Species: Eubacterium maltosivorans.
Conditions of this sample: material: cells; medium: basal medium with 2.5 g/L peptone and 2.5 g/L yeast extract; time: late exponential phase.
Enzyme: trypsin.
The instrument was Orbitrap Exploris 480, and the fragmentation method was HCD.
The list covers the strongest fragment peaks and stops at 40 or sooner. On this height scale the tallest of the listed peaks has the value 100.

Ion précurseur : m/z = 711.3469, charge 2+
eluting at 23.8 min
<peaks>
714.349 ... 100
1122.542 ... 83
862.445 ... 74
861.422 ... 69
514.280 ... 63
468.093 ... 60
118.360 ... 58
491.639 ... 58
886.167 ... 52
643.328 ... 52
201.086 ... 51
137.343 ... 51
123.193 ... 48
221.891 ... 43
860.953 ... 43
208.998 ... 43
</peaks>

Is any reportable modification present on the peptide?
None to report.

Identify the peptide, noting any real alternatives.
1. AEVGGFFAEPQNR (confidence 0.99)

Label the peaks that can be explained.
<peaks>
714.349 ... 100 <y6>
1122.542 ... 83 <y10>
862.445 ... 74 <?>
861.422 ... 69 <y7>
514.280 ... 63 <y4>
468.093 ... 60 <?>
118.360 ... 58 <?>
491.639 ... 58 <?>
886.167 ... 52 <?>
643.328 ... 52 <y5>
201.086 ... 51 <b2>
137.343 ... 51 <?>
123.193 ... 48 <?>
221.891 ... 43 <?>
860.953 ... 43 <?>
208.998 ... 43 <?>
</peaks>